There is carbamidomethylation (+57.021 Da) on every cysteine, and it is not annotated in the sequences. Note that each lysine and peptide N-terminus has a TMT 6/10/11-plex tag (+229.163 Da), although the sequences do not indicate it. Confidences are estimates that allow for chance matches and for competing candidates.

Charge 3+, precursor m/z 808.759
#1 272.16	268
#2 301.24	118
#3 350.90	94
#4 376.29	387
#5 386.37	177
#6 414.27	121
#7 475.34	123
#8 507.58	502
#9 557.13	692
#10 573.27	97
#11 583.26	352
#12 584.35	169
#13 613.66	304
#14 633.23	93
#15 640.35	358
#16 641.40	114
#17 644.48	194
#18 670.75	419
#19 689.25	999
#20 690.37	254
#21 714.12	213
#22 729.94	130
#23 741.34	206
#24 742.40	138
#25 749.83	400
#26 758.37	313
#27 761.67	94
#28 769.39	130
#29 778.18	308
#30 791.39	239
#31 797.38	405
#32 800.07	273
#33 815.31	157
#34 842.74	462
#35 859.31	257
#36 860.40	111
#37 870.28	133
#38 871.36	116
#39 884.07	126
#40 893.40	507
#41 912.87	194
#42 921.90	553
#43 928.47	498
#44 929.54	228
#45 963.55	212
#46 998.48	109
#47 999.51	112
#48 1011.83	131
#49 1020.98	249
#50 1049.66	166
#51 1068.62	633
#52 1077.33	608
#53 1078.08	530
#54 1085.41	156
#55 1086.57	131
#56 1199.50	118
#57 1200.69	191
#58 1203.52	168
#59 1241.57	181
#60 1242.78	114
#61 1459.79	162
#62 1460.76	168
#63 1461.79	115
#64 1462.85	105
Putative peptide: AMMHALEVLNSQETGPTLPR
Estimated probability: 99%
Runners-up: none found
Modifications: only the fixed ones; Formula: C101[13C]4H175N28[15N]O32S2; Monoisotopic mass: 2423.2504 Da; Explained intensity: 46%; Backbone bonds with an ion: 14 of 19; From protein: Protein enabled homolog (ENAH, Q8N8S7); Protein's organism: Homo sapiens; Peptide ends: one end was not made by the enzyme
Labelled peaks:
m/z 272.16: y2
m/z 583.26: y5
m/z 640.35: y6
m/z 741.34: y7
m/z 870.28: y8
m/z 998.48: y9
m/z 1085.41: y10
m/z 1199.50: y11
m/z 301.24: b1
m/z 350.90: b4^2+
m/z 386.37: b5^2+
m/z 507.58: b7^2+
m/z 557.13: b8^2+
m/z 613.66: b9^2+
m/z 670.75: b10^2+
m/z 714.12: b11^2+
m/z 778.18: b12^2+
m/z 842.74: b13^2+
m/z 893.40: b14^2+
m/z 921.90: b15^2+
m/z 1020.98: b17^2+
m/z 1077.33: b18^2+
m/z 414.27: b2-H2O
m/z 884.07: b14-H2O^2+
m/z 584.35: y5 13C
m/z 641.40: y6 13C
m/z 1086.57: y10 13C

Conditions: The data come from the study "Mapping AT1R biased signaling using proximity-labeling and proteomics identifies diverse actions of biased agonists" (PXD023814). Sample organism: Homo sapiens. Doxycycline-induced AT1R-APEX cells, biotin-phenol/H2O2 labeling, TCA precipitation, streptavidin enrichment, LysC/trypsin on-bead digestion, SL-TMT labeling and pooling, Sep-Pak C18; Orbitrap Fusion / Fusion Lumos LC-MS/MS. The sample: material: cells (streptavidin-enriched proximity-labeled proteins); genotype: doxycycline-inducible AT1R-APEX overexpression; extract: biotin-streptavidin enrichment; method: TMT multiplexed labeling, Orbitrap. Proteins were digested with trypsin. Fragmentation mode: CID. The fragment scans are low resolution (about ±0.5 m/z).